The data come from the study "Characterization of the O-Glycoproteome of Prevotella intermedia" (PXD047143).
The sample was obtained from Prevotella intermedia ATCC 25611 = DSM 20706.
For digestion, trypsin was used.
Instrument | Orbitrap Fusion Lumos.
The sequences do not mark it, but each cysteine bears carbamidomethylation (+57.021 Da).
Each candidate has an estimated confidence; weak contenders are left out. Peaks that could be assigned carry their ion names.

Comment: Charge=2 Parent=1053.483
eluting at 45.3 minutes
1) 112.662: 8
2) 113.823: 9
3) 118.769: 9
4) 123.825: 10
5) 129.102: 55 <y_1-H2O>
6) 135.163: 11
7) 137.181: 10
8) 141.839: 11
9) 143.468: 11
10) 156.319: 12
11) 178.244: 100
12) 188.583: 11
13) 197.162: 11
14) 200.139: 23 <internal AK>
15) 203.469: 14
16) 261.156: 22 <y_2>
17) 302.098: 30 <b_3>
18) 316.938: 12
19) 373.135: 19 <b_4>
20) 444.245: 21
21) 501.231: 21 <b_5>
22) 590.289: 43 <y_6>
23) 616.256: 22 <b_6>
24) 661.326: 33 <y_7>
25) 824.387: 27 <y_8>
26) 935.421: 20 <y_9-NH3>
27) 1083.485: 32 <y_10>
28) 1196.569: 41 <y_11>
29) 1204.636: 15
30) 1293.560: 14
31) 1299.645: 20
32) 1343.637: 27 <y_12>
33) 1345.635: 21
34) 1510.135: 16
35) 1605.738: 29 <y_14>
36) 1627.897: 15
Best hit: DGEAKDFFLMQYAGSNANK - very high, 99%
Modified residues: none
Chemical formula: C92H136N24O31S
Intensity explained: 55%
Backbone bonds with an ion: 11 of 18
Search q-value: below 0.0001
Measured neutral mass: 2104.951 Da
Order not shown by the fragments: D1-E3, M10-Q11, G14-A17, N18-K19